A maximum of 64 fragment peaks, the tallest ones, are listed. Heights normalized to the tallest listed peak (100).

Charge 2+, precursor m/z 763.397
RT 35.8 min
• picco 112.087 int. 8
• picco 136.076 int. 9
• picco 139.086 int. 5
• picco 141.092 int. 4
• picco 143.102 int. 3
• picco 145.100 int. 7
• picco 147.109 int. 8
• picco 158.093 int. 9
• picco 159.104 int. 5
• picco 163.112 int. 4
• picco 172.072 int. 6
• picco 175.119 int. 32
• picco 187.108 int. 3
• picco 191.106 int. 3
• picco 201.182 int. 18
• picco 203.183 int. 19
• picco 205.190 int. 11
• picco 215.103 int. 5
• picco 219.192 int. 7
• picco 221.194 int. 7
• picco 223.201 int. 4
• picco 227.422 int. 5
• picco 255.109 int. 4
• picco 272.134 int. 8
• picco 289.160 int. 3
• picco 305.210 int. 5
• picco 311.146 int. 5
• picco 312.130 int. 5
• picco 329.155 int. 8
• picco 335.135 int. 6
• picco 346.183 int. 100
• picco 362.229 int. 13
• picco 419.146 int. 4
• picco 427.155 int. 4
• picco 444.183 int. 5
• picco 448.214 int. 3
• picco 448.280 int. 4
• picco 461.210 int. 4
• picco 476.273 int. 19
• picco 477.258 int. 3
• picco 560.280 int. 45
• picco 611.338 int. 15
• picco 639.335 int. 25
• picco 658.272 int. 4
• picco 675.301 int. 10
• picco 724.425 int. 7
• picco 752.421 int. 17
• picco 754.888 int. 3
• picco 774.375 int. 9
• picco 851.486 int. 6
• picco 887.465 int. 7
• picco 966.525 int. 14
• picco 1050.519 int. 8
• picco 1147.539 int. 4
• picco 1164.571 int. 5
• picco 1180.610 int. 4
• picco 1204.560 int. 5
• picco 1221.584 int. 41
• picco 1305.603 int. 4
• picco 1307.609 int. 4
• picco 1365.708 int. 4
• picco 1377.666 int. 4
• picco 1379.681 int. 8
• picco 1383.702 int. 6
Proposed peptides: {"[+304.2054]-GNYLVDVDGNR": "99%"}
Elemental formula: C58[13C]7H104N19[15N]O22; Calculated monoisotopic mass: 1524.7839 Da; Bond coverage: 10 of 10; Protein: 4-aminobutyrate aminotransferase, mitochondrial (ABAT, A0A8C2R135); Taxon: Capra hircus; Neutral mass: 1524.779 Da; Residues whose order the peaks leave open: none
Ions assigned:
- imm R-17, 112.087
- imm Y, 136.076
- y1-17, 158.093
- internal GN, 172.072
- y1, 175.119
- internal VD-28, 187.108
- internal VD, 215.103
- y2-17, 272.134
- y2, 289.160
- tag ion, 305.210
- y3-17, 329.155
- y3, 346.183
- b1, 362.229
- y4-17, 444.183
- a2, 448.280
- y4, 461.210
- b2, 476.273
- y5, 560.280
- a3, 611.338
- b3, 639.335
- y6-17, 658.272
- y6, 675.301
- a4, 724.425
- b4, 752.421
- prec-17(2+), 754.888
- y7, 774.375
- b5, 851.486
- y8, 887.465
- b6, 966.525
- y9, 1050.519
- y10-17, 1147.539
- y10, 1164.571
- b8, 1180.610

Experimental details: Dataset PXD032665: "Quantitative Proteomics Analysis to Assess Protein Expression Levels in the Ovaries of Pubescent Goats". Source organism: Capra hircus. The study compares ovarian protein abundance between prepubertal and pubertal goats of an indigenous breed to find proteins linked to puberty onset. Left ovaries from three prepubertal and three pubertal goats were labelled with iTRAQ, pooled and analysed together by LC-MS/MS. The sample: strain: Anhui white goat; material: ovary; itraq mix: prepubertal and pubertal ovaries. Cleaved with trypsin. Acquisition was done on Q Exactive HF.